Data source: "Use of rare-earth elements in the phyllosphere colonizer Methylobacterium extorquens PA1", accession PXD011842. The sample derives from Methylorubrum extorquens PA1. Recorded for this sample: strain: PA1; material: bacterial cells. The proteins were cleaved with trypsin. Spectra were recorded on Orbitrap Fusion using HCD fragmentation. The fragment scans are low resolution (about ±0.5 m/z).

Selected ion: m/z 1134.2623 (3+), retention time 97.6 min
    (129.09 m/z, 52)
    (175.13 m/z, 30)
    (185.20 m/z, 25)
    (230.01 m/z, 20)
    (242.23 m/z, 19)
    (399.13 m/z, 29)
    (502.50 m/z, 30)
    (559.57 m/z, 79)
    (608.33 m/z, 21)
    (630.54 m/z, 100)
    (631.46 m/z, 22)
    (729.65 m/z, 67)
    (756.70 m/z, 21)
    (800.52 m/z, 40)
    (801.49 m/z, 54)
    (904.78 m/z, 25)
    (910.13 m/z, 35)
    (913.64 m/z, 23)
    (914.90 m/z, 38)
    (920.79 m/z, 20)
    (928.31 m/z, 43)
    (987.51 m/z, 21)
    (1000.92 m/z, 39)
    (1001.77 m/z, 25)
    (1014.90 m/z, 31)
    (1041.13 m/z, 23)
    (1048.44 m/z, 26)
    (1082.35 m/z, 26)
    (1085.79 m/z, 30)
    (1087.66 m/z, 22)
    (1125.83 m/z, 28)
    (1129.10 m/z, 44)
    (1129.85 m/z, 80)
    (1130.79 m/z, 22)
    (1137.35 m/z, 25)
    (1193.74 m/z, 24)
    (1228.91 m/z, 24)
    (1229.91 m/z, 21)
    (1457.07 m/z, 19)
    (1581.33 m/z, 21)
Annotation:
630.54	y6
1129.85	y11
559.57	y5
729.65	y7
928.31	y18(2+)
800.52	y8
1000.92	y10
914.90	b17-H2O(2+)
175.13	y1
502.50	y4
1001.77	y10+i
1228.91	y12
913.64	y9
631.46	y6+i
1130.79	y11+i
1229.91	y12+i
242.23	b2
1457.07	y14
ID: LKPPFPANMGLYGC(cam)PTTVNNVESIAVAGTILR
Match confidence: 90%
Chemical formula: C152H246N40O44S2
Monoisotopic mass: 3399.7683 Da
Error: -1.0 ppm
Explained intensity: 54%
Bond coverage: 13 of 31
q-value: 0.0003
Protein match: NADH-quinone oxidoreductase subunit F (nuoF, A0AAX3WMA2)
Residues: 191-222
Species: Methylorubrum extorquens
Order not shown by the fragments: L1-K2, P3-C14, P15-V18, T29-L31